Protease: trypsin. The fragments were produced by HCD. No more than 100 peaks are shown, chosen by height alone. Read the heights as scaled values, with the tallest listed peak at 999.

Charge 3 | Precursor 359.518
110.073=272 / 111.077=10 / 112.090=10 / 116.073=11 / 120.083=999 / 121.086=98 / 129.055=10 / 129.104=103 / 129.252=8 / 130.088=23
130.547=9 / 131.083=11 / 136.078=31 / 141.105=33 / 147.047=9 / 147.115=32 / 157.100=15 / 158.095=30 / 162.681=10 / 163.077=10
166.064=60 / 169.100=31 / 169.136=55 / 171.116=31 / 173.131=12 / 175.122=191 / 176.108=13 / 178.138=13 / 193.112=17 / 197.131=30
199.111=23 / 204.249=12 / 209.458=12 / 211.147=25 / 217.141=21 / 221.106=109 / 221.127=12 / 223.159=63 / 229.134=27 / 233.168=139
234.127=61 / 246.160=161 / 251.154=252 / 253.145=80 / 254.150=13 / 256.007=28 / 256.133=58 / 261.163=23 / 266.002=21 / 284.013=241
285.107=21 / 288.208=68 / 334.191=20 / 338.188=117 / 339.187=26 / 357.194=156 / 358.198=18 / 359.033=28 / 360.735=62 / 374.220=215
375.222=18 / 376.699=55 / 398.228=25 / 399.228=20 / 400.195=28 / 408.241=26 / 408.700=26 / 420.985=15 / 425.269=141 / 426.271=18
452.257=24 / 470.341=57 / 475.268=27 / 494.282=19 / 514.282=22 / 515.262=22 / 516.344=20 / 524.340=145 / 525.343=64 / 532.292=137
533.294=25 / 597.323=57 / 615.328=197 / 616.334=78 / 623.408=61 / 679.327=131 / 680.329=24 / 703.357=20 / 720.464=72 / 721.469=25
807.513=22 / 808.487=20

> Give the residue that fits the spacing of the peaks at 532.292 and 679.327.
The gap is 147.035, which matches methionine (M) with oxidation, residue mass 147.035.

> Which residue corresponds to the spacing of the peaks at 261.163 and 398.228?
The gap amounts to 137.065; the matching residue is histidine (H) at residue mass 137.059.

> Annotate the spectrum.
175.122 y1, 246.160 y2, 374.220 y3, 475.268 y4, 532.292 y5, 679.327 y6, 408.700 y7++, 261.163 b2, 398.228 b3, 158.095 y1-NH3, 229.134 y2-NH3, 357.194 y3-NH3, 514.282 y5-H2O, 515.262 y5-NH3, 615.328 y6-CH4SO, 376.699 y7-CH4SO++, 233.168 a2, 338.188 precursor-CH4SO+++, 223.159 int LH-CO, 251.154 int LH, 285.107 int HM[Oxidation], 110.073 imm. H, 112.090 imm. R-NH3, 120.083 imm. F, 111.077 imm. H isotope, 121.086 imm. F isotope, 358.198 y3-NH3 isotope, 375.222 y3 isotope, 533.294 y5 isotope, 616.334 y6-CH4SO isotope, 680.329 y6 isotope

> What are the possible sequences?
FLHM[Oxidation]GTQAR
Conf.: 0.99

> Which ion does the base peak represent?
What appears at m/z 120.083 is imm. F, namely the immonium ion of phenylalanine.

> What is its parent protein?
Small ribosomal subunit protein mS29 (DAP3, P51398), residues 21 to 29.

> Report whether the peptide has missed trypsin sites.
Missed cleavages: none.